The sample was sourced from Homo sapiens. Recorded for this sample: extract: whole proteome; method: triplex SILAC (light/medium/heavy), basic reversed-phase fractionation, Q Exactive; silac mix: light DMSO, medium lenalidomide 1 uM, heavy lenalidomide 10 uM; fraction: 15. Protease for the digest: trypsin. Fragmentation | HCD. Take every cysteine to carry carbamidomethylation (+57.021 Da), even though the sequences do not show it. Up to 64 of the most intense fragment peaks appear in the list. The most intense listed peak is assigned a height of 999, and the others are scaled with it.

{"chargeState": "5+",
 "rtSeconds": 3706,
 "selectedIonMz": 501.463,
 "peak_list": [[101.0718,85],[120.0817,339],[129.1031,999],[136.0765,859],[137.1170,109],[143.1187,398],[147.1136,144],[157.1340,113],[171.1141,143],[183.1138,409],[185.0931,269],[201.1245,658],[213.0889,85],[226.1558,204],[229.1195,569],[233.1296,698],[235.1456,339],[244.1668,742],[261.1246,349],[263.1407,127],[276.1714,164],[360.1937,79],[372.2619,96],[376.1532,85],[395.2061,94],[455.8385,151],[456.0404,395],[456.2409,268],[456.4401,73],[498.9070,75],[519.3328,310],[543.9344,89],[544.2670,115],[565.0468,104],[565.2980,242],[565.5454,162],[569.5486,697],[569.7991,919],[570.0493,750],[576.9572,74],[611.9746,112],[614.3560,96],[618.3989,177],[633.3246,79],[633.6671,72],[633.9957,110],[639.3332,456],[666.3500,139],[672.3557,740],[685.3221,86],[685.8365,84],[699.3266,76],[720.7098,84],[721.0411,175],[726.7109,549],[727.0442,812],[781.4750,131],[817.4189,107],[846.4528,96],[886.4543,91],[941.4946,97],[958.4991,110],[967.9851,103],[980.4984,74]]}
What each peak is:
mz,ion
147.11,y1 +K
244.17,y2 +P
372.26,y3 +K
519.33,y4 +F
618.40,y5 +V
941.49,y7 +CY
958.50,y15++
639.33,y15+++
672.36,y16+++ +V
726.71,y17+++ +Y
455.84,y18^5 +P
229.12,b2 +ID
129.10,y1-H2O
226.16,y2-H2O
201.12,a2
360.19,internal-PYV
376.15,internal-DPY
120.08,immonium F
136.08,immonium Y
456.04,y18^5 isotope
456.24,y18^5 2nd isotope
456.44,y18^5 3rd isotope
727.04,y17+++ isotope
First choice: IDPYVFDREGLKECYVFKPK (almost certain, 99%)
Modifications: only the fixed ones
Chemical formula: C117H175N27O32S
Calculated mass: 2502.2617 Da
Backbone bonds with an ion: 10 of 19
Protein: Cytosolic phospholipase A2 (PLA2G4A, P47712)
Taxon: Homo sapiens
Measured neutral mass: 2502.279 Da